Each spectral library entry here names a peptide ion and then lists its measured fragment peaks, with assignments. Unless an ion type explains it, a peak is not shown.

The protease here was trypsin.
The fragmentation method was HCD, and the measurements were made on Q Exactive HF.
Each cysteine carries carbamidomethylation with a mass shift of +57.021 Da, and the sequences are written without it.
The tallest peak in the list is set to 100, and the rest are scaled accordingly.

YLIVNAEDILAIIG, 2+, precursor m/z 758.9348
136.08 39 Y immonium
157.13 16 LA-CO internal
185.13 13 LA internal
189.12 100 y2
199.18 16 LI-CO internal
227.17 25 LI internal
249.16 61 a2
277.15 57 b2
298.21 9 ILA internal
390.24 28 b3
489.31 8 b4
918.45 82 b8
1014.51 24 b9-NH3
1031.53 69 b9
1144.61 20 b10
1215.67 16 b11
Reliability: 99%

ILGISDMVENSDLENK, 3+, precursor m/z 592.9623
102.06 56 E immonium
104.05 88 M immonium
129.10 61 y1-H2O
130.09 23 y1-NH3
147.11 27 y1
199.18 100 a2
227.18 43 b2
261.16 62 y2
284.20 27 b3
334.11 15 SDM internal
358.16 9 DLE internal
372.19 37 y3-H2O
373.17 15 y3-NH3
390.20 18 y3
447.19 10 ISDM internal
503.28 26 y4
599.34 19 b6
618.31 26 y5
705.34 36 y6
730.38 13 b7
802.35 10 y7-NH3
819.38 48 y7
930.41 15 y8-H2O
931.39 24 y8-NH3
948.43 51 y8
1047.50 12 y9
Reliability: 99%

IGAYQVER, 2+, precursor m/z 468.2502
101.07 4 Q immonium
102.06 4 E immonium
136.08 34 Y immonium
143.12 10 a2
171.11 43 b2
175.12 27 y1
214.16 5 a3
242.15 10 b3
287.13 5 y2-NH3
292.13 12 GAY internal
304.16 6 y2
363.17 3 AYQ internal
403.23 14 y3
513.28 4 y4-H2O
514.27 5 y4-NH3
531.29 25 y4
694.35 20 y5
765.38 20 y6
805.39 4 y7-NH3
822.41 100 y7
Reliability: 99%

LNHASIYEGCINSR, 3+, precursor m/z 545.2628
102.06 18 E immonium
110.07 11 H immonium
133.04 11 C(cam) immonium
136.08 100 Y immonium
175.12 12 y1
200.14 4 a2
228.13 4 b2
254.15 4 ASI-H2O internal
262.15 9 y2
272.16 15 ASI internal
325.16 4 y5^2+
329.09 6 EGC-H2O internal
347.10 2 EGC internal
359.16 6 y3-NH3
365.19 10 b3
376.19 26 y3
436.23 8 b4
489.28 28 y4
505.25 12 b5-H2O
506.24 4 b5-NH3
523.26 15 b5
608.35 3 a6
618.34 15 b6-H2O
636.35 10 b6
649.31 15 y5
689.31 3 y6-NH3
706.33 41 y6
799.41 7 b7
835.37 25 y7
998.44 5 y8
Reliability: 99%